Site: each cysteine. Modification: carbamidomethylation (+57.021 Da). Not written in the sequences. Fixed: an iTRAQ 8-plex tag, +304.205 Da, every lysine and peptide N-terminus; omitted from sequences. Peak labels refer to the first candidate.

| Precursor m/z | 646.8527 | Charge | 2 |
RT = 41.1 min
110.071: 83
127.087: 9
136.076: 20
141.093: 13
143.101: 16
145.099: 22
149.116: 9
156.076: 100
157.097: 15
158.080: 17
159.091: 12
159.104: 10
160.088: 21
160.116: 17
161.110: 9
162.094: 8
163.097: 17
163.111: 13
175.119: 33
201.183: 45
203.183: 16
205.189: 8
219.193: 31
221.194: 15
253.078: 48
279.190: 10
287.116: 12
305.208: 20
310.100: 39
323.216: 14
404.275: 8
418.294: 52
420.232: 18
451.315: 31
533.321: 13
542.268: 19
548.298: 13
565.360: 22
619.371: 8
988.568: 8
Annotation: y1 +H 156.076 | y2 +M 287.116 | b1 +I 418.294 | b2 +F 565.360 | b7-H2O 988.568 | Imm-H 110.071
Candidate: IFPTATAMH 98%
Formula: C52[13C]7H93N14[15N]O15S | Error: +0.5 ppm | Bonds covered: 4 of 8 | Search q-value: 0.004 | Taxon: Penaeus vannamei | Cleavage: one end was not made by the enzyme | Order taken from the database: P3-A7

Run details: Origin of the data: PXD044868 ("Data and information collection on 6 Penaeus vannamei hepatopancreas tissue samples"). Sample source (organism): Penaeus vannamei. Experimental condition: material: hepatopancreas; treatment: white spot syndrome virus infection; time: 12 h post infection. The proteins had been digested by trypsin. Instrument: Q Exactive HF.